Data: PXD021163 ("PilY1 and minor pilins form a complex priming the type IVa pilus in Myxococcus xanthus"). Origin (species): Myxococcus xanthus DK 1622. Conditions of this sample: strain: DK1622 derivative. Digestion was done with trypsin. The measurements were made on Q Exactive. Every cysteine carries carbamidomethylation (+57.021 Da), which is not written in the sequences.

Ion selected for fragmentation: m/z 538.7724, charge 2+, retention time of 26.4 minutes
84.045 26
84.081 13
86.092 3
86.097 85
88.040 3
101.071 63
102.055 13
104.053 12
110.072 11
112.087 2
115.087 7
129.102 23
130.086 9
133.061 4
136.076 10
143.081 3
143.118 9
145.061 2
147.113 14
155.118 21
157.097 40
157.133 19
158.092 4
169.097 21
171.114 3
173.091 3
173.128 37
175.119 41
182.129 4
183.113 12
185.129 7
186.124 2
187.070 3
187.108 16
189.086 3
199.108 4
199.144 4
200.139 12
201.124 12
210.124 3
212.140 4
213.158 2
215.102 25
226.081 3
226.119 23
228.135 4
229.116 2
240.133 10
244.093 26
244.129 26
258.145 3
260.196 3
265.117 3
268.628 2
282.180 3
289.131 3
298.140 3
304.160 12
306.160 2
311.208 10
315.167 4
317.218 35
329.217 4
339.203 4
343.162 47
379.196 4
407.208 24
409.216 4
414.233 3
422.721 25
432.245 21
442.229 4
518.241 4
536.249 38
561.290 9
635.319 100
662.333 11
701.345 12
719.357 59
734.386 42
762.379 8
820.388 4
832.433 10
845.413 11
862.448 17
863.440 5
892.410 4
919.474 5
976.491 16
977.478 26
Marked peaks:
84.045	imm(E-H2O)
88.040	imm(D)
101.071	imm(Q)
102.055	imm(E)
104.053	imm(M)
112.087	imm(R-NH3)
158.092	y1-NH3
175.119	y1
187.108	a2
215.102	b2
268.628	y4^2
289.131	y2-NH3
306.160	y2
315.167	a3
343.162	b3
407.208	y3
414.233	a4
422.721	y7-H2O^2
442.229	b4
518.241	y4-H2O
536.249	y4
635.319	y5
734.386	y6
845.413	y7-NH3
862.448	y7
977.478	y8
Best match: VDQVVETMR (0.99)
Modifications: none | Molecular formula: C44H77N13O16S | Calculated mass: 1075.5332 Da | Error: -2.7 ppm | Cleavages seen: 8 of 8 | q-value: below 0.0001 | Measured neutral mass: 1075.530 Da